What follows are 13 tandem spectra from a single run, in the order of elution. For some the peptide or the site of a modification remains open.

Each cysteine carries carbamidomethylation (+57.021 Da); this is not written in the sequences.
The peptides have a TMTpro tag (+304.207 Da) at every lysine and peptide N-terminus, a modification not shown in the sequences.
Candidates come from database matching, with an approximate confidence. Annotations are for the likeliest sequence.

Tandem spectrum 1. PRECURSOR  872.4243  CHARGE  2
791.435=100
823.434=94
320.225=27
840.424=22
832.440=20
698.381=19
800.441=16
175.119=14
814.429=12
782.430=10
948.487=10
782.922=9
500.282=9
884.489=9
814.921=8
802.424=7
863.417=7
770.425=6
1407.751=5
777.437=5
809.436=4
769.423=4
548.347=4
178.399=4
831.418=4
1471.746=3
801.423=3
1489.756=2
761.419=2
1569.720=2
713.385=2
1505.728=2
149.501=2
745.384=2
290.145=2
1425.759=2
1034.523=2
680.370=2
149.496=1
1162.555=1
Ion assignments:
mz,ion
175.119,y1
290.145,y2
500.282,y4
548.347,b2
680.370,y6-H2O
698.381,y6
823.434,precursor-H3PO4 2+
840.424,precursor-CH4SO 2+
863.417,precursor-H2O 2+
948.487,b6-H3PO4
1471.746,b11-H3PO4
1505.728,b11-CH4SO
1569.720,b11
Best candidate: SRPSM[Oxidation]S[Phospho]PTPLDR (confidence 0.75); alternatively SRPS[Phospho]M[Oxidation]SPTPLDR (confidence 0.05); alternatively something unlisted (confidence 0.20)
These differ only in where the modification sits.

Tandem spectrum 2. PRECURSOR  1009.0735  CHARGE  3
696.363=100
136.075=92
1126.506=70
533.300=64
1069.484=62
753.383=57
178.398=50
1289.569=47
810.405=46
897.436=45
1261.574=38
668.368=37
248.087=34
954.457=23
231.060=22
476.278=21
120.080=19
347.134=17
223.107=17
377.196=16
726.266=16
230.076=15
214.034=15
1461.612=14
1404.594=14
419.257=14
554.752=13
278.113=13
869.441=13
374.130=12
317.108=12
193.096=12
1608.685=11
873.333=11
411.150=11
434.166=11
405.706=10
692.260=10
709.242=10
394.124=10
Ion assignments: none
Best candidate: not identified

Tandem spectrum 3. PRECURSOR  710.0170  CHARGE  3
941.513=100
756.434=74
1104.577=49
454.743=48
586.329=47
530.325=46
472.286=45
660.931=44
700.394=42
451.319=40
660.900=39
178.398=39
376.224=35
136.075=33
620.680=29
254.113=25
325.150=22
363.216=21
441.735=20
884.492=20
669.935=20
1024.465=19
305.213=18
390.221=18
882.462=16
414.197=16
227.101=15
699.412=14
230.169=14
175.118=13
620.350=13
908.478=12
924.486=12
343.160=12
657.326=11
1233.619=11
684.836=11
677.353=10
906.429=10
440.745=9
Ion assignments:
mz,ion
136.075,Y immonium
175.118,y1
227.101,internal PE
305.213,cleaved tag
472.286,y4
530.325,b2
586.329,y5
657.326,y12-NH3 2+
677.353,precursor-H3PO4 3+
699.412,y6
700.394,b4-H3PO4
756.434,y7
884.492,y8
924.486,y9-NH3
941.513,y9
1024.465,b6
1104.577,y10
1233.619,y11
Best candidate: PQTS[Phospho]PEYGQGINPISR (confidence 0.90); alternatively PQT[Phospho]SPEYGQGINPISR (confidence 0.05)
These differ only in where the modification sits.
Modifications: phosphorylation on S4 | Mass error: -1.4 ppm

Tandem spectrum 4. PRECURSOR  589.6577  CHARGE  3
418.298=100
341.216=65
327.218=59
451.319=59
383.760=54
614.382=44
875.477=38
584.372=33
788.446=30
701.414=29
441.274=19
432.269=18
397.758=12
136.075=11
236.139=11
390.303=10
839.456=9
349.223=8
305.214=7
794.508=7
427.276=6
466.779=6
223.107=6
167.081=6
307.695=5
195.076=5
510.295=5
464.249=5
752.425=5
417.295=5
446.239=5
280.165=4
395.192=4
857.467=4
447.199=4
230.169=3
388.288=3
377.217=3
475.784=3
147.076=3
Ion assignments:
mz,ion
136.075,Y immonium
305.214,cleaved tag
307.695,y2 2+
390.303,a1
418.298,b1
451.319,y1
584.372,b3-H3PO4
614.382,y2
701.414,y3
788.446,y4
794.508,b5-H3PO4
857.467,y5-H2O
875.477,y5
Best candidate: IPS[Phospho]PLSSSYK (confidence 0.90)
Modifications: phosphorylation on S3 | Mass error: +0.0 ppm

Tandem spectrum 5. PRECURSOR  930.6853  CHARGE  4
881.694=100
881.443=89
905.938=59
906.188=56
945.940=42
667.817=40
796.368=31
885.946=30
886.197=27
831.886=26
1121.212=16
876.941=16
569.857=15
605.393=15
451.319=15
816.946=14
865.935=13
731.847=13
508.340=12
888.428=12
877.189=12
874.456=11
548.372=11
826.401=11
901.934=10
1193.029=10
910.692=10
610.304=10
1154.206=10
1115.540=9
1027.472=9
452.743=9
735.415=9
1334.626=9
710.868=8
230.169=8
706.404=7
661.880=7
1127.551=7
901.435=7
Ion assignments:
mz,ion
451.319,y1
452.743,b6 2+
508.340,y2
569.857,y5-H3PO4 2+
610.304,b8 2+
667.817,b9 2+
706.404,y4-H3PO4
710.868,y7-H3PO4 2+
731.847,b10 2+
796.368,b11 2+
831.886,b12 2+
865.935,y9-H3PO4 2+
888.428,b13 2+
905.938,precursor-H3PO4 4+
906.188,precursor-H3PO4 4+ 13C
945.940,b14 2+
1027.472,b15 2+
1334.626,b9
Best candidate: GRAEGEWEDQEALDYFS[Phospho]DKES[Phospho]GK selected as M+1 (confidence 0.98)
Modifications: phosphorylation on S17 and phosphorylation on S21

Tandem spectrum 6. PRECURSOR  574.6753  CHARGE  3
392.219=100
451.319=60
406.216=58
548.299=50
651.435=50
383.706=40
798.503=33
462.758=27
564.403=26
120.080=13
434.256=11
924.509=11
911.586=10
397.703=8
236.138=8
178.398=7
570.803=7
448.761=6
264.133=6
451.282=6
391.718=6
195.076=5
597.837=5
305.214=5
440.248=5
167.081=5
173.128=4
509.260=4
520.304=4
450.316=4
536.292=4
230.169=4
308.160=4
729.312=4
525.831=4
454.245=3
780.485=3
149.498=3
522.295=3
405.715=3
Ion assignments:
mz,ion
120.080,F immonium
167.081,internal PS[Dehydrated]
264.133,internal PS[Dehydrated]P
305.214,cleaved tag
434.256,b1
451.319,y1
520.304,a2
548.299,b2
564.403,y2
651.435,y3
798.503,y4
911.586,y5
924.509,b6
Best candidate: ENPS[Dehydrated]PLFSIK (confidence 0.85); alternatively something unlisted (confidence 0.15)
Modifications: dehydration on S4 | Mass error: +1.8 ppm

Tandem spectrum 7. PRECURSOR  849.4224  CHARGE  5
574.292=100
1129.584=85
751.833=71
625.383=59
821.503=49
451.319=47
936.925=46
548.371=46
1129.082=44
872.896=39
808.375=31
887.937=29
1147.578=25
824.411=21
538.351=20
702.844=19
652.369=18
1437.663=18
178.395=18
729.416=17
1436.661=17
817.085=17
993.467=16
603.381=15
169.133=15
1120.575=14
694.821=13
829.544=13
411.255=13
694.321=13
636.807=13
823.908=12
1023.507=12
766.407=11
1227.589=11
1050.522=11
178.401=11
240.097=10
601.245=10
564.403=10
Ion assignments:
mz,ion
411.255,y5 2+
451.319,y1
538.351,y2
601.245,internal PADTTD
625.383,y3
636.807,b8 2+
694.321,b9 2+
694.821,b9 2+ 13C
702.844,b10-H3PO4 2+
751.833,b10 2+
808.375,b11 2+
821.503,y5
823.908,b12-H3PO4 2+
824.411,b12-H3PO4 2+ 13C
872.896,b12 2+
887.937,b13-H3PO4 2+
936.925,b13 2+
993.467,b14 2+
1120.575,y18-NH3 2+
1129.082,y18 2+
1129.584,y18 2+ 13C
Best candidate: RNCS[Phospho]VTGIDDLEQIPADTTDINHLETQPVSSK selected as M+1 (confidence 0.45); alternatively RNCSVT[Phospho]GIDDLEQIPADTTDINHLETQPVSSK selected as M+1 (confidence 0.40); alternatively something unlisted (confidence 0.15)
These differ only in where the modification sits.

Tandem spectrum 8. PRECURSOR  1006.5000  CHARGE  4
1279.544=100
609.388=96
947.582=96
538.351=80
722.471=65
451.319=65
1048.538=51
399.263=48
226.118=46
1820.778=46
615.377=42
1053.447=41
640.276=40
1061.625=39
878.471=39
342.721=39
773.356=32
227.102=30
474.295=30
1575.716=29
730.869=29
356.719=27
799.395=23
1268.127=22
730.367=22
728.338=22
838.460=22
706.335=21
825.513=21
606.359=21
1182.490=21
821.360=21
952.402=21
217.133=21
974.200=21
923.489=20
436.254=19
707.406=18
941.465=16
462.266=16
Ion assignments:
mz,ion
226.118,internal QP
436.254,b1
451.319,y1
474.295,y6 2+
538.351,y2
606.359,b3
609.388,y3
707.406,b4
722.471,y4
878.471,b6
947.582,y6
1048.538,b8-H3PO4
1061.625,y7
1575.716,b12
Best candidate: MGITGNTS[Phospho]PFGQPFSQAGGQPMGATGVNPQLASK selected as M+1 (confidence 0.80); alternatively MGITGNT[Phospho]SPFGQPFSQAGGQPMGATGVNPQLASK selected as M+1 (confidence 0.10)
These differ only in where the modification sits.

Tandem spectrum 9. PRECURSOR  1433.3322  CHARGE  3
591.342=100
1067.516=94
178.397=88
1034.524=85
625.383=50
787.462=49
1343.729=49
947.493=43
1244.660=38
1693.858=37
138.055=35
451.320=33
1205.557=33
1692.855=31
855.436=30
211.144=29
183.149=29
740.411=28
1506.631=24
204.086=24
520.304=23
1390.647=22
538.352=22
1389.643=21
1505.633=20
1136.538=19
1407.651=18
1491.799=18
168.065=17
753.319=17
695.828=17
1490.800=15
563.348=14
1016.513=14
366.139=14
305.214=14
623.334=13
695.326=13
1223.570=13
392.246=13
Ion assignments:
mz,ion
183.149,internal PL-CO
211.144,internal PL
305.214,cleaved tag
392.246,b1
451.320,y1
520.304,b2
538.352,y2
563.348,a3
591.342,b3
625.383,y3
740.411,y4
753.319,y11 2+
787.462,b5
855.436,y5
947.493,b6
1016.513,b7-H2O
1034.524,b7
1067.516,y7
1136.538,y8-H3PO4
1205.557,y22-H3PO4 2+
1223.570,y9-H3PO4
1244.660,b9
1343.729,b10
1407.651,y11-H3PO4
1490.800,b11
1491.799,b11 13C
1505.633,y11
1506.631,y11 13C
1692.855,b13
1693.858,b13 13C
Best candidate: SQAPVCSPLVFSDPLMGPASASSSNPSSS[Phospho]PDDDSSK selected as M+1 (confidence 0.90); alternatively SQAPVCSPLVFSDPLMGPASASSSN[Deamidated]PSSS[Phospho]PDDDSSK (confidence 0.05)
Either deamidation, or the instrument picked a heavier isotope.
Modifications: phosphorylation on S29

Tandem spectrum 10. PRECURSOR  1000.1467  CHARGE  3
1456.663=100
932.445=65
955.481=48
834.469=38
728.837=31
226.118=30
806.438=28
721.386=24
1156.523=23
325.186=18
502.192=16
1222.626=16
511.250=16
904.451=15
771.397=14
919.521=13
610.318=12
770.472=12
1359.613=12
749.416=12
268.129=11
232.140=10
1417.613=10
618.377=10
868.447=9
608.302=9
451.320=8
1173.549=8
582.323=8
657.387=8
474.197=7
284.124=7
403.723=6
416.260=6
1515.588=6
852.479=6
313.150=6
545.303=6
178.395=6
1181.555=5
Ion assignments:
mz,ion
232.140,y2
403.723,y7 2+
806.438,y7
919.521,y8
932.445,y16-H2O 2+
Best candidate: DSGYIDCWDSERSDSLSPPRHGR selected as M+2 (confidence 0.60); alternatively something unlisted (confidence 0.40)

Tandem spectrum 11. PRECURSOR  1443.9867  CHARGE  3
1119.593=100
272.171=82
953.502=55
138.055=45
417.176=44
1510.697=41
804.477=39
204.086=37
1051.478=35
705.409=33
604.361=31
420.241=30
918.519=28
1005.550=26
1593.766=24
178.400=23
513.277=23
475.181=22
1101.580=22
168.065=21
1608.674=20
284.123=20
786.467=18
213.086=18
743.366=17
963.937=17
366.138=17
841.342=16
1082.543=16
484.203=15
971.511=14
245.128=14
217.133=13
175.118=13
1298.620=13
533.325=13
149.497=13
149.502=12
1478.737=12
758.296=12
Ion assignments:
mz,ion
175.118,y1
213.086,internal DP
217.133,internal PF-CO
245.128,internal PF
272.171,y2
284.123,internal PDA
417.176,internal PFGD
420.241,b1
475.181,internal PFDD
484.203,internal PDAAE
513.277,y5-H3PO4
533.325,b2
604.361,b3
705.409,b4
743.366,y7-H3PO4
786.467,b5-H2O
804.477,b5
841.342,y7
918.519,b6
953.502,y9-H3PO4
963.937,y18-H3PO4 2+
1005.550,b7
1051.478,y9
1082.543,y10-H3PO4
1101.580,b8-H2O
1119.593,b8
1298.620,y12-H3PO4
1478.737,b11
1510.697,y14-H3PO4
1593.766,b12
1608.674,y14
Best candidate: DLATVNSNPFDDPDAAELNPFGDPDSEEPITETAS[Phospho]PR selected as M+2 (confidence 0.90); alternatively DLATVNSNPFDDPDAAELNPFGDPDSEEPITET[Phospho]ASPR selected as M+2 (confidence 0.05)
These differ only in where the modification sits.
Modifications: phosphorylation on S35

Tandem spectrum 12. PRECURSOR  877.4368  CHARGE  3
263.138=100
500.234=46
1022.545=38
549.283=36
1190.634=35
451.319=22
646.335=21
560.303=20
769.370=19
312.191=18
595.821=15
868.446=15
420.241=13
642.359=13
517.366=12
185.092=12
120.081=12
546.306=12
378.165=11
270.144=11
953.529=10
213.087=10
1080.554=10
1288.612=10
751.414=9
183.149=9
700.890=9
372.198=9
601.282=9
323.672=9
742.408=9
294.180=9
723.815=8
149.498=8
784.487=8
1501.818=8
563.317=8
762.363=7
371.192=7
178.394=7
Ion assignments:
mz,ion
120.081,F immonium
185.092,internal PS
213.087,internal DP
263.138,y2
270.144,internal TPA
294.180,internal PLT-H2O
312.191,internal PLT
371.192,internal TPAT
378.165,y3
420.241,b1
500.234,internal PSSLD
549.283,b2
646.335,b3
762.363,y7
953.529,b6
1022.545,b7-H3PO4
1190.634,b9-H3PO4
1288.612,b9
1501.818,b12-H3PO4
Best candidate: DEPPPLS[Phospho]PAPLTPATPSSLDPF (confidence 0.90)
Modifications: phosphorylation on S7 | Mass error: -0.1 ppm

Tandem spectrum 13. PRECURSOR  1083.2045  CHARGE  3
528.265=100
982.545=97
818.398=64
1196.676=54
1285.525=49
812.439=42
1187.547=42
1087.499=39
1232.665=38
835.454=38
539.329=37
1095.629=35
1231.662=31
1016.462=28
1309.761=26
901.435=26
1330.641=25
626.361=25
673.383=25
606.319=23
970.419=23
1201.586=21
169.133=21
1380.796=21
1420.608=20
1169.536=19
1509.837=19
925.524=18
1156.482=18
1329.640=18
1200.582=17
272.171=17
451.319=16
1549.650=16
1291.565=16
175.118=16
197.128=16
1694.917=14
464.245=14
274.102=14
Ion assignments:
mz,ion
169.133,internal PV-CO
175.118,y1
197.128,internal PV
272.171,y2
539.329,y5
626.361,y6
812.439,y7
925.524,y8
970.419,b7
982.545,y9
1095.629,y10
1156.482,b9
1187.547,b10-H3PO4
1196.676,y11
1285.525,b10
1309.761,y12
1380.796,y13
1509.837,y14
1694.917,y16
Best candidate: ASS[Phospho]DGPAGEEPVAGQEALTLGLWSGPLPR selected as M+1 (confidence 0.55); alternatively AS[Phospho]SDGPAGEEPVAGQEALTLGLWSGPLPR selected as M+1 (confidence 0.45)
These differ only in where the modification sits.

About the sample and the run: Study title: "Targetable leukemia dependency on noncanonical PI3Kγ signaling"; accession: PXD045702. Species of origin: Homo sapiens. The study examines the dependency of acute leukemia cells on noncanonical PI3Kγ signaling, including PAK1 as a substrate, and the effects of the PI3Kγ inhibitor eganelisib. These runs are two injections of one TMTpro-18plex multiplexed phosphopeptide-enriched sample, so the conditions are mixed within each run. Recorded for this sample: extract: phosphopeptide enrichment (Fe-NTA). Protease used: trypsin. The instrument in this experiment was Orbitrap Fusion Lumos; ions were fragmented by HCD.